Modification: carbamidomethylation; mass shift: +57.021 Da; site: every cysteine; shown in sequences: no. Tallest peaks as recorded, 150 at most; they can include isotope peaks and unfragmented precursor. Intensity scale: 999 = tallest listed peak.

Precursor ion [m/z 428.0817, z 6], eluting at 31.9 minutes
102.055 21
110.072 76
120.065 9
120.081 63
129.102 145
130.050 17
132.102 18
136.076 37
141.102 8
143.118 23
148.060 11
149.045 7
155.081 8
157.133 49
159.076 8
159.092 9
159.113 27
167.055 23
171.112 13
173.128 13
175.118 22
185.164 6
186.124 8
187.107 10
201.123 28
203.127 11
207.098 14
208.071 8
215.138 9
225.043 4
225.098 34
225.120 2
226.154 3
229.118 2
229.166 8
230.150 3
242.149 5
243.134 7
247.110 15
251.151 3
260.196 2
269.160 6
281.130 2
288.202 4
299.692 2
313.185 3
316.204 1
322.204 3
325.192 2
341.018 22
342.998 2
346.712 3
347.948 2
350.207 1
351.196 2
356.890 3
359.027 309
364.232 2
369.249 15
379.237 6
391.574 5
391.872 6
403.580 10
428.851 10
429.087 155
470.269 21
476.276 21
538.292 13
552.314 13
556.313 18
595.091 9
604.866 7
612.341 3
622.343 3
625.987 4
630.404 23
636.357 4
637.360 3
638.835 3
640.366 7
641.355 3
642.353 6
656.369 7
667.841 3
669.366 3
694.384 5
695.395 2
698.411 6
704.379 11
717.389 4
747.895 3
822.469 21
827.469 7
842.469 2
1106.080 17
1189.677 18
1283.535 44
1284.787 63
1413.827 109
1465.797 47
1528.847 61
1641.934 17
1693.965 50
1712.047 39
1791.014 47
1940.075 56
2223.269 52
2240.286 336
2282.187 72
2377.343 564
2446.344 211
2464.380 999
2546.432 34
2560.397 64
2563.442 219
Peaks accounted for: 175.118 -> y1; 288.202 -> y2; 630.404 -> y5; 1284.787 -> y10; 1413.827 -> y11; 1528.847 -> y12; 1641.934 -> y13; 2240.286 -> y18; 2377.343 -> y19; 2464.380 -> y20; 187.107 -> b2; 698.411 -> y11-H2O^2+; 2223.269 -> y18-NH3; 159.113 -> a2; 2563.442 -> precursor; 201.123 -> int LD-CO; 215.138 -> int EL-CO; 225.098 -> int SH; 229.118 -> int LD; 230.150 -> int TK; 243.134 -> int EL; 102.055 -> imm(E); 110.072 -> imm(H)
Hits:
1. VSHNVRTKLDELKRQEVSRLR: good
Modified residues: none | Theoretical neutral mass: 2562.4466 Da | Precursor error: -0.0 ppm | Share of listed intensity explained: 57% | Bonds covered: 10 of 20 | Protein's organism: Mus musculus | Residues whose order the peaks leave open: N4-K8, L12-E16, V17-R19

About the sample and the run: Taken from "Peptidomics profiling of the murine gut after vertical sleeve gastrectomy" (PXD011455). organism=Mus musculus. Experimental condition: extract: 80% acetonitrile supernatant, HLB solid phase extraction, reduced and alkylated peptides. The peptides under study were measured in the absence of a protease digestion step. Acquisition instrument: Q Exactive.